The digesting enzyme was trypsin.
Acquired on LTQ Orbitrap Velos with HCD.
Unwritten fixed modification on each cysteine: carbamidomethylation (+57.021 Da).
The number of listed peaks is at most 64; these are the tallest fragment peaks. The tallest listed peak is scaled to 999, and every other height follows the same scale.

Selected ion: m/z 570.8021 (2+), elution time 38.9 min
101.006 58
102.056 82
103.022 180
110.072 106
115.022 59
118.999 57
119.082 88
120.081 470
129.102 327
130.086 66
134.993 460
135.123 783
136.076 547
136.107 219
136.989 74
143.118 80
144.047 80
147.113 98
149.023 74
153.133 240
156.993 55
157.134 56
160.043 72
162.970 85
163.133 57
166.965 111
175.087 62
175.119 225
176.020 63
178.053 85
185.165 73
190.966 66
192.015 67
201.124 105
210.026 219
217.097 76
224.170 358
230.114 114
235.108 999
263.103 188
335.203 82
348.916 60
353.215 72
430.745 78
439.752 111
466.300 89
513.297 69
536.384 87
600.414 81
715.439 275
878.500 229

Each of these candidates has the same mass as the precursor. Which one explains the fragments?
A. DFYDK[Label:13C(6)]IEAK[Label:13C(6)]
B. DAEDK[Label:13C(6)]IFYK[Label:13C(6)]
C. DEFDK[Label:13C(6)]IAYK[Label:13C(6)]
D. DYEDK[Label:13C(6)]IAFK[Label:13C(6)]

Pick A, DFYDK[Label:13C(6)]IEAK[Label:13C(6)].

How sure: 99%
Peak annotations:
- y1, 153.133
- y2, 224.170
- y3, 353.215
- y4, 466.300
- y5, 600.414
- y6, 715.439
- y7, 878.500
- y7^2, 439.752
- y8^2, 513.297
- b2, 263.103
- y1-H2O, 135.123
- y1-NH3, 136.107
- y3-H2O, 335.203
- y7-H2O^2, 430.745
- a2, 235.108
- imm. E, 102.056
- imm. F, 120.081
- imm. Y, 136.076